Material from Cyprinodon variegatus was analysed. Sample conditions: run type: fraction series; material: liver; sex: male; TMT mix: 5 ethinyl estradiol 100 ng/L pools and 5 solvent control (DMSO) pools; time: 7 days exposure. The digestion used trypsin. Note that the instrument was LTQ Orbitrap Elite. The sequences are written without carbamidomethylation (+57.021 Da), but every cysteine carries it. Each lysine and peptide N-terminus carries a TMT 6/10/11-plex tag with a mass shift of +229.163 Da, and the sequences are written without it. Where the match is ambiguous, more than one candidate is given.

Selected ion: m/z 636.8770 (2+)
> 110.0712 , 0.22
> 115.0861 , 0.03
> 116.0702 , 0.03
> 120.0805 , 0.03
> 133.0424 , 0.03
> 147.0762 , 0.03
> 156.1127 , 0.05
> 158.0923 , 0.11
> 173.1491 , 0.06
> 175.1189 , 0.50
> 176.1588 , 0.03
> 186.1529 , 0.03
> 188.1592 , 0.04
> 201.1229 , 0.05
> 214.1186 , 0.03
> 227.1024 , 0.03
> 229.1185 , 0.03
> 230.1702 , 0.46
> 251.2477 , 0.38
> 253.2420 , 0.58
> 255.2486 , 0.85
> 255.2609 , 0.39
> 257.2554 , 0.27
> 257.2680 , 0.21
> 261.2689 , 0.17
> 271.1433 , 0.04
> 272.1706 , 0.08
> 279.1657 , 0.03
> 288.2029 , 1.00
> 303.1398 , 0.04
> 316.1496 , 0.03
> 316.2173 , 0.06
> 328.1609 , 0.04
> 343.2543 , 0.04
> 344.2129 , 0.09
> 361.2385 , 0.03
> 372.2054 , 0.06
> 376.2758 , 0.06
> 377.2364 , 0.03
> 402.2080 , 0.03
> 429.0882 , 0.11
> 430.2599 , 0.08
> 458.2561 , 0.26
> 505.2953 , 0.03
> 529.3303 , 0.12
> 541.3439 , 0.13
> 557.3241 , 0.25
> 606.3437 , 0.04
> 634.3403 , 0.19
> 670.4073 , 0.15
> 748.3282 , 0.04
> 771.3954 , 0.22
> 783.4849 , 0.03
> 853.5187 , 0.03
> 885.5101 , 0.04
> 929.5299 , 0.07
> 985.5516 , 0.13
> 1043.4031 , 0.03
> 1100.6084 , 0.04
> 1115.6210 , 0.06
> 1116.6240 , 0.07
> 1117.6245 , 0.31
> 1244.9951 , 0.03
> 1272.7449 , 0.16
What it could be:
1) NNVILSDIR: 99%
Modifications: only the fixed ones
Precursor mass error: -0.5 ppm
Share of listed intensity explained: 39%
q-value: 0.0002
Protein match: L-threonine 3-dehydrogenase, mitochondrial (A0A3Q2DTY4)
Residues: 83-91
Protein's organism: Cyprinodon variegatus
Precursor neutral mass: 1271.739 Da
Order taken from the database: S6-D7
Annotated peaks: 288.2029 = y2, 175.1189 = y1, 230.1702 = cleaved tag, 458.2561 = b2, 557.3241 = b3, 1272.7449 = parent, 670.4073 = b4, 985.5516 = b7, 529.3303 = a3, 158.0923 = y1-NH3, 344.2129 = b1, 430.2599 = a2, 316.2173 = a1, 783.4849 = b5, 316.1496 = internal LSD